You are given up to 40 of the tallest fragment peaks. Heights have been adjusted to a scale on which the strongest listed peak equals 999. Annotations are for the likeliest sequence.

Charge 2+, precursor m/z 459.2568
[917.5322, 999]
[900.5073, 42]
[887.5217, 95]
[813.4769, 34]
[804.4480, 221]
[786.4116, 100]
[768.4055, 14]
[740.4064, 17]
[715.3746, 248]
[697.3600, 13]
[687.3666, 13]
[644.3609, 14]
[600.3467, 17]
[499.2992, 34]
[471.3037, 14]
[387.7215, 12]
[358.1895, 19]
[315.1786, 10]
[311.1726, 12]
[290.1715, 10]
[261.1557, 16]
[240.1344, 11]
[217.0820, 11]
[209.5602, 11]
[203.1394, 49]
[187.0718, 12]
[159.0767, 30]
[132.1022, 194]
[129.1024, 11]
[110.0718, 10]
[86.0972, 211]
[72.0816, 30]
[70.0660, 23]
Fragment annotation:
mz,ion
715.3746,b7
86.0972,immonium L/I
132.1022,y1
786.4116,b8
203.1394,y2
499.2992,b5
159.0767,b2
358.1895,b7^2
600.3467,b6
768.4055,b8-H2O
471.3037,a5
697.3600,b7-H2O
315.1786,b3
First choice: SARLATDAL
Conf.: 95%
Modified residues: none | Molecular formula: C38H68N12O14 | Monoisotopic mass: 916.4978 Da | Error: +1.4 ppm | Intensity explained: 37% | Cleavages seen: 6 of 8 | Precursor neutral mass: 916.499 Da

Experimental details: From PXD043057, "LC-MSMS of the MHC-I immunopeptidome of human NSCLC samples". Taxonomy: Homo sapiens. Experimental condition: material: lung tumor tissue; clinical group: non-small cell lung carcinoma; extract: MHC class I immunoprecipitation (W6/32), eluted peptides. These are peptides measured without any protease digest. The mass spectrometer used for acquisition was orbitrap.